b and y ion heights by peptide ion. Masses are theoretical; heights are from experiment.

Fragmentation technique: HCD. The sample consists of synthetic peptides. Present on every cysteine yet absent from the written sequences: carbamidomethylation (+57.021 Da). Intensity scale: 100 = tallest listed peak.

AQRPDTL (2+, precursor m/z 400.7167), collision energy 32
132.102  38 <y1+> / 200.103  13 <b2+> / 233.150  10 <y2+> / 335.169  2 <b6++> / 356.204  28 <b3+>
445.229  4 <y4+> / 453.257  2 <b4+> / 568.284  100 <b5+> / 601.330  37 <y5+> / 669.331  27 <b6+>
729.389  16 <y6+>

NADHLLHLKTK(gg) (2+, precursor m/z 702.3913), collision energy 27
261.156  60 <y1+> / 362.203  100 <y2+> / 438.173  25 <b4+> / 490.298  71 <y3+> / 551.257  66 <b5+>
552.338  98 <y8++> / 603.382  31 <y4+> / 609.851  46 <y9++> / 645.370  73 <y10++> / 664.341  55 <b6+>
740.441  86 <y5+> / 801.400  60 <b7+> / 853.525  60 <y6+> / 914.484  67 <b8+> / 1042.579  56 <b9+>

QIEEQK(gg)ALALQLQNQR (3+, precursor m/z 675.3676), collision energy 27
175.119  8 <y1+> / 242.150  25 <b2+> / 273.143  1 <y4++> / 303.178  7 <y2+> / 329.685  6 <y5++>
371.193  5 <b3+> / 393.714  7 <y6++> / 417.220  28 <y3+> / 450.257  10 <y7++> / 471.238  2 <b7++>
485.775  2 <y8++> / 500.235  7 <b4+> / 527.780  2 <b8++> / 542.317  2 <y9++> / 545.279  72 <y4+>
563.299  6 <b9++> / 619.841  3 <b10++> / 628.294  7 <b5+> / 658.363  96 <y5+> / 683.870  3 <b11++>
698.905  8 <y11++> / 740.412  2 <b12++> / 762.934  4 <y12++> / 786.422  100 <y6+> / 870.432  3 <b6+>
891.977  14 <y14++> / 899.506  59 <y7+> / 941.469  5 <b7+> / 970.543  57 <y8+> / 1054.553  2 <b8+>
1083.627  20 <y9+> / 1125.590  8 <b9+> / 1154.664  10 <y10+> / 1238.674  2 <b10+>

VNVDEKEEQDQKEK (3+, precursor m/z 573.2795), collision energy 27
147.113  3 <y1+> / 214.119  44 <b2+> / 266.658  1 <y4++> / 276.155  2 <y2+> / 313.187  5 <b3+>
388.201  2 <y6++> / 404.250  1 <y3+> / 452.722  2 <y7++> / 517.243  1 <y8++> / 532.309  4 <y4+>
581.291  5 <y9++> / 645.812  14 <y10++> / 647.336  3 <y5+> / 703.326  54 <y11++> / 752.860  100 <y12++>
775.394  2 <y6+> / 786.363  2 <b13++> / 809.881  66 <y13++> / 904.437  1 <y7+> / 1033.480  2 <y8+>

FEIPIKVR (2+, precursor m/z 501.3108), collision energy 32
175.119  4 <y1+> / 277.118  60 <b2+> / 306.713  25 <y5++> / 363.255  12 <y6++> / 390.202  2 <b3+>
402.282  6 <y3+> / 515.366  6 <y4+> / 600.339  1 <b5+> / 612.419  100 <y5+> / 725.503  18 <y6+>
854.546  5 <y7+>

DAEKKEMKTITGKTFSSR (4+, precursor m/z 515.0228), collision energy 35
175.119  52 <y1+> / 187.071  30 <b2+> / 248.629  4 <y4++> / 262.151  9 <y2+> / 299.153  9 <y5++>
316.114  4 <b3+> / 349.183  83 <y3+> / 363.201  9 <y6++> / 391.711  13 <y7++> / 409.235  4 <y11+++>
442.235  39 <y8++> / 452.915  4 <y12+++> / 480.745  35 <b8++> / 487.597  9 <b13+++> / 496.251  100 <y4+>
498.777  22 <y9++> / 521.280  13 <b14+++> / 531.268  13 <b9++> / 538.628  9 <y14+++> / 549.301  39 <y10++>
570.303  9 <b15+++> / 572.304  9 <b5+> / 581.326  26 <y15+++> / 597.299  74 <y5+> / 599.313  9 <b16+++>
613.349  13 <y11++> / 624.340  9 <y16+++> / 628.324  9 <b17+++> / 638.334  9 <b11++> / 648.019  4 <y17+++>
666.845  13 <b12++> / 678.869  4 <y12++> / 701.346  17 <b6+> / 725.394  4 <y6+> / 730.893  17 <b13++>
743.390  4 <y13++> / 782.416  13 <y7+> / 807.438  4 <y14++> / 832.387  4 <b7+> / 883.463  17 <y8+>